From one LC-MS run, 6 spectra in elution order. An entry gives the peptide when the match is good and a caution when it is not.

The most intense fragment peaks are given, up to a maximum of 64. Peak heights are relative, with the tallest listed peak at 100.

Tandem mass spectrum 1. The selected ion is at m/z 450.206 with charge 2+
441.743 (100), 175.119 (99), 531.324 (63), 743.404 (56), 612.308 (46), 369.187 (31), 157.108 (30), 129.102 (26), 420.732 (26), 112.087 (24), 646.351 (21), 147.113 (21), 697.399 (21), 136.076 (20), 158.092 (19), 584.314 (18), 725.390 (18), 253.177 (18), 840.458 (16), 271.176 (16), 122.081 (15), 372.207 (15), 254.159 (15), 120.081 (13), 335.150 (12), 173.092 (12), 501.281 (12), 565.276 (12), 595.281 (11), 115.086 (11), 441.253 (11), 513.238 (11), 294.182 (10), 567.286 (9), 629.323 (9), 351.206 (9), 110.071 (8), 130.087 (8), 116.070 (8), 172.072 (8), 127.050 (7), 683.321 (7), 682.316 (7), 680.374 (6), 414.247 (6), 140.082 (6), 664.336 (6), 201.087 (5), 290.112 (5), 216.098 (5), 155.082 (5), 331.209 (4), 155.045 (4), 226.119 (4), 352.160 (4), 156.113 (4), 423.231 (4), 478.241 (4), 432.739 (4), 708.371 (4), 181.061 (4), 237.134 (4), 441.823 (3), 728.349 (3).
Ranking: {"GNYSM[+15.9949]GVR": "probable"}
Calculated mass: 898.3967 Da; Bond coverage: 5 of 7
Annotated peaks: immonium R-17 = 112.087; immonium Y = 136.076; b2-17 = 155.045; y1-18 = 157.108; y1-17 = 158.092; b2 = 172.072; y1 = 175.119; y3 = 331.209; y4-64 = 414.247; y4 = 478.241; y5-64 = 501.281; y5 = 565.276
Likely interfering peptide: RPDGSVIR, charge 2, m/z 450.25; its peaks: b2 = 254.159; b3 = 369.187; b5 = 513.238; y5 = 531.324; b6 = 612.308; y6 = 646.351; b7 = 725.390; y7 = 743.404

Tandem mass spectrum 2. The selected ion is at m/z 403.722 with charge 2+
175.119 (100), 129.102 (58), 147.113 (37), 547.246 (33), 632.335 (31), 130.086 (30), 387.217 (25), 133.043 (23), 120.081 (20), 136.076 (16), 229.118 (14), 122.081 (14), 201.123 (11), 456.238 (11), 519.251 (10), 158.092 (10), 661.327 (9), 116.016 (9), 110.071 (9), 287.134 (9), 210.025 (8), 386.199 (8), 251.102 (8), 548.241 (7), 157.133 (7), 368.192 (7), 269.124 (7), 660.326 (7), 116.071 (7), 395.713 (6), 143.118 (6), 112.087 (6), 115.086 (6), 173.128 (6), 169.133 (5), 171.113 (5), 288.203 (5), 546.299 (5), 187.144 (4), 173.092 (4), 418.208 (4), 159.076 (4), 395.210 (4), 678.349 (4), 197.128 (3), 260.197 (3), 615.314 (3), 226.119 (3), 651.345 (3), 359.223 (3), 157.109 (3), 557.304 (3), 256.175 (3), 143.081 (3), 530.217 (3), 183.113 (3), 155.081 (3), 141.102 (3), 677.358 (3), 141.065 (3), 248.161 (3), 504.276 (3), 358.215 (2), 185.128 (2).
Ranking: none found

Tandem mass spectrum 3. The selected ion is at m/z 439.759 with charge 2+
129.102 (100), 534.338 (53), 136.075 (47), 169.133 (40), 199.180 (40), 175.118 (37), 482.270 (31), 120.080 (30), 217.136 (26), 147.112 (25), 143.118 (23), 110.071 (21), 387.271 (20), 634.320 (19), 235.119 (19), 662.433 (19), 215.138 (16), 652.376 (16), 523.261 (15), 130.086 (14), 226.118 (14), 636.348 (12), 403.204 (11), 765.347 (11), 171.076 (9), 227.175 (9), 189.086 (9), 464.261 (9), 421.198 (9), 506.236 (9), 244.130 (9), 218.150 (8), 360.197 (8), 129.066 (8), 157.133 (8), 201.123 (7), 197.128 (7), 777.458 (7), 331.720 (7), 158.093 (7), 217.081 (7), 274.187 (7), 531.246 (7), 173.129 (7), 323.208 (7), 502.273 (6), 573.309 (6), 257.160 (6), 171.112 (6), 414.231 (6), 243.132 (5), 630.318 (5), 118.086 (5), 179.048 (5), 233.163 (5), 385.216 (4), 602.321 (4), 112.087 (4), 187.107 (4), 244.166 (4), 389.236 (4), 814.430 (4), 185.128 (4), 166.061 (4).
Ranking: {"TDKFIVR": "probable"}
Calculated mass: 877.5022 Da; Bond coverage: 6 of 6
Annotated peaks: immonium R-17 = 112.087; immonium F = 120.080; y1-17 = 158.093; y1 = 175.118; a2 = 189.086; b2 = 217.081; y2-17 = 257.160; y2 = 274.187; y5-17(2+) = 323.208; y5(2+) = 331.720; y3 = 387.271; y6(2+) = 389.236; y4 = 534.338; y5 = 662.433; y6 = 777.458
Likely interfering peptide: STRGEVLAVGNGR, charge 3, m/z 439.24; its peaks: y4 = 403.204; y5 = 502.273; y6 = 573.309; b6 = 630.318

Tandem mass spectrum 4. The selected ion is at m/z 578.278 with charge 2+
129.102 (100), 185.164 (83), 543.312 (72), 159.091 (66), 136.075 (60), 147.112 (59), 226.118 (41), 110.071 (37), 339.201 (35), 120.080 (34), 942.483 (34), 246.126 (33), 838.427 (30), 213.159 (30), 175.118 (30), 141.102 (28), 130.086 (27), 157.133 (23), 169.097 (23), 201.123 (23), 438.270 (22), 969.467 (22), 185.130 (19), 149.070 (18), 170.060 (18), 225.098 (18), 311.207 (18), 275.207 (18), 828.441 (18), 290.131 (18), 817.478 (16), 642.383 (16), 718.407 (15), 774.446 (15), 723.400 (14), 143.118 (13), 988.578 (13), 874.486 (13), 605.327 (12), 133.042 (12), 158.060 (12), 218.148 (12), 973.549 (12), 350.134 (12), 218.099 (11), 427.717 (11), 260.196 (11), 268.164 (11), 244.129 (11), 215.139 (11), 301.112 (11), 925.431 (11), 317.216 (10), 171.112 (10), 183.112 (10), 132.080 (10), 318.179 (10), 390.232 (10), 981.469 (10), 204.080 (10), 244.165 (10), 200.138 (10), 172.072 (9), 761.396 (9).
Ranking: {"WMDYAVDKK": "probable"}
Calculated mass: 1154.5430 Da; Bond coverage: 6 of 8
Annotated peaks: y1-18 = 129.102; y1-17 = 130.086; immonium Y = 136.075; y1 = 147.112; immonium W = 159.091; y2 = 275.207; a2 = 290.131; int. DYA = 350.134; y3 = 390.232; y5-17 = 543.312; y6 = 723.400; y7 = 838.427; y8 = 969.467
Likely interfering peptide: IVNGEVPEGLK, charge 2, m/z 577.82; its peaks: b2 = 213.159; y2 = 260.196; y3 = 317.216; y6 = 642.383; y8 = 828.441; y9 = 942.483

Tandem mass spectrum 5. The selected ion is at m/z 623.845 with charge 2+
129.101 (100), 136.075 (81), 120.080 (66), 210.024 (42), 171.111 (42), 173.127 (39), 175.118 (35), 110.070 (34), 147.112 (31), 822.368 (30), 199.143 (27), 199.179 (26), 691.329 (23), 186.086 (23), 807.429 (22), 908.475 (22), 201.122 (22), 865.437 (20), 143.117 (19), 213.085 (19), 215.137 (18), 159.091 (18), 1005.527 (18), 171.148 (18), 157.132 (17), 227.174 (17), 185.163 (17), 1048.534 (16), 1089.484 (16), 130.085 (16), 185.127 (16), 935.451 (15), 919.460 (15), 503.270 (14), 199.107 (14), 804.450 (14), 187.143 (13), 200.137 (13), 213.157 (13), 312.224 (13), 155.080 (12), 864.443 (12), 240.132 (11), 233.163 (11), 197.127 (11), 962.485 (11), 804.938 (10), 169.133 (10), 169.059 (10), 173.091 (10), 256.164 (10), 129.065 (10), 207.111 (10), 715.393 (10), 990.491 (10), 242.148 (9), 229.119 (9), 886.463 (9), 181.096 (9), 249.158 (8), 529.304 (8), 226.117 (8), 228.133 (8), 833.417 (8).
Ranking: {"VVLLMGGVSSER": "probable"}
Calculated mass: 1245.6751 Da; Bond coverage: 5 of 11
Annotated peaks: a2 = 171.148; y1 = 175.118; b2 = 199.143; b3 = 312.224; y7 = 691.329; y8 = 822.368; y9 = 935.451; y10 = 1048.534

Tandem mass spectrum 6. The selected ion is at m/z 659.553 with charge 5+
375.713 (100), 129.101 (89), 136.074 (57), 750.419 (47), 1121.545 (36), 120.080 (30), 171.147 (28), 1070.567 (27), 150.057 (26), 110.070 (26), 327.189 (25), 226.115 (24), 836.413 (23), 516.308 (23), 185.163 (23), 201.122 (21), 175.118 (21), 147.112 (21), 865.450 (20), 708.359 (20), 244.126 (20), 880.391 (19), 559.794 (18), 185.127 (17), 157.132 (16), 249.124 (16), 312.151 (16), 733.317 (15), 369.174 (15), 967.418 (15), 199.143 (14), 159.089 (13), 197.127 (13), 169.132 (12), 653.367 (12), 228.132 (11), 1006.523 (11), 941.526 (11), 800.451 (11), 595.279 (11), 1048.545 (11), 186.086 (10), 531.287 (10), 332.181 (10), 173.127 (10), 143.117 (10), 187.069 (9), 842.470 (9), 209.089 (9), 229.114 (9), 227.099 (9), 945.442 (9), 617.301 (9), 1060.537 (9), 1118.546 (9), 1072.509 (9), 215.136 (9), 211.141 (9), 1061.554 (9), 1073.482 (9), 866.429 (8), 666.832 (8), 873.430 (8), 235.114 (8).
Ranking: {"DKTVLVHDGQVVQKGEEVVDGPVDPHDILR": "probable"}
Calculated mass: 3292.7052 Da; Bond coverage: 9 of 29
Annotated peaks: immonium H = 110.070; y1 = 175.118; b2-18 = 226.115; b2-17 = 227.099; b2 = 244.126; int. PVD = 312.151; y5(2+) = 327.189; int. VDGP = 369.174; y6(2+) = 375.713; y4 = 516.308; y9(2+) = 531.287; y10(2+) = 559.794; y11(2+) = 617.301; y5 = 653.367; y6 = 750.419; y15-18(2+) = 836.413; y7 = 865.450; y9 = 1061.554

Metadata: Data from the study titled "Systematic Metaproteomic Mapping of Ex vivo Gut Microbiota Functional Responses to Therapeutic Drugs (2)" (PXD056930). The sample: organism: human gut metagenome; material: feces (ex vivo cultured gut microbiota). Enzyme used for proteolysis: trypsin. For these measurements the instrument was Orbitrap Exploris 480 and fragmentation was done by HCD.